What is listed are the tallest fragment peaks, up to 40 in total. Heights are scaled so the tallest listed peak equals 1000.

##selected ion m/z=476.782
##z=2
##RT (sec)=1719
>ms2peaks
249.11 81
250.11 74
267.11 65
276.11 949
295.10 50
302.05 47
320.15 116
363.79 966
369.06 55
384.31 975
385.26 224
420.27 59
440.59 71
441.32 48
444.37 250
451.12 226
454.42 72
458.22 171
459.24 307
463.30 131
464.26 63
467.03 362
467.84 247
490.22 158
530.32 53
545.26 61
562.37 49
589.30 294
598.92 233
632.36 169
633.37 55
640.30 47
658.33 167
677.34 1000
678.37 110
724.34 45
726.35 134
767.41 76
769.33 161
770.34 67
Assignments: 276.11 -> y2 | 490.22 -> y4 | 589.30 -> y5 | 295.10 -> y5²⁺ | 726.35 -> y6 | 363.79 -> y6²⁺ | 420.27 -> y7²⁺ | 463.30 -> b4 | 562.37 -> b5 | 677.34 -> b6 | 678.37 -> b6 iso1
Interpretation: LLHVVDTR
ID confidence: 99%
Formula: C42H73N13O12 | Explained intensity: 46% | Bond coverage: 6 of 7 | Observed mass: 951.549 Da

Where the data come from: Enzymatic digestion was performed using trypsin. Acquisition: CID on LTQ Orbitrap Velos. Low-resolution MS/MS; allow 0.5 m/z on fragment masses.